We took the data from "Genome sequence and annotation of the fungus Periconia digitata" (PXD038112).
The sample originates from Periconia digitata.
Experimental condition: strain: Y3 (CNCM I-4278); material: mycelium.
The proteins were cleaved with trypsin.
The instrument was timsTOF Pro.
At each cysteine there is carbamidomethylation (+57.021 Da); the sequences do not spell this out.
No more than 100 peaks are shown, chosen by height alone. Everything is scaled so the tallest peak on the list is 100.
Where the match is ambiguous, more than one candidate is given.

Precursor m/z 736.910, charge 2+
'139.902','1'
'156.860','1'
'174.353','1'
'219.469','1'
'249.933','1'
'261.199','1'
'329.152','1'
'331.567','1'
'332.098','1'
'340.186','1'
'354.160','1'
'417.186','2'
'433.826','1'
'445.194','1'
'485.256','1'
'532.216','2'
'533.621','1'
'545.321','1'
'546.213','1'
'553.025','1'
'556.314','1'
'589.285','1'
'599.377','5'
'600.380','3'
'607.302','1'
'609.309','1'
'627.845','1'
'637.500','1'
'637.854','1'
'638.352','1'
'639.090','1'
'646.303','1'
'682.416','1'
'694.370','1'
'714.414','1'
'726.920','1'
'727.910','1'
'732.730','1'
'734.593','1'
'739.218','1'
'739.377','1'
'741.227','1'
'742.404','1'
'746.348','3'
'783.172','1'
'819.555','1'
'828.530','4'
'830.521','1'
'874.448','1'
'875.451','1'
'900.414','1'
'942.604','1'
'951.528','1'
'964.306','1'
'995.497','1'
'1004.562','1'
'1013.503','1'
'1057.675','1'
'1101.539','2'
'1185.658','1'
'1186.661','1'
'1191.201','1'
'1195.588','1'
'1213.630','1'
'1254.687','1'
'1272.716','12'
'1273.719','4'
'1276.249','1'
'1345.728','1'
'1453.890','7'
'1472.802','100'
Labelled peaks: 599.377 = y5, 828.530 = y7, 1185.658 = y10, 1272.716 = y11, 532.216 = b5, 746.348 = b7, 874.448 = b8, 1213.630 = b11, 1254.687 = y11-H2O, 627.845 = y11-H2O++, 727.910 = parent-H2O++, 600.380 = y5 iso1, 875.451 = b8 iso1, 1186.661 = y10 iso1, 1273.719 = y11 iso1
Interpretation: SISEDITKPEIIK
Conf.: fairly high
Mods: none | Molecular formula: C65H113N15O23 | Theoretical neutral mass: 1471.8134 Da | Intensity explained: 22% | Backbone bonds with an ion: 7 of 12 | Taxon: Periconia digitata | Neutral mass: 1471.805 Da | Stretches of unproven order: S1-I2, E4-D5, P9-I11, I12-K13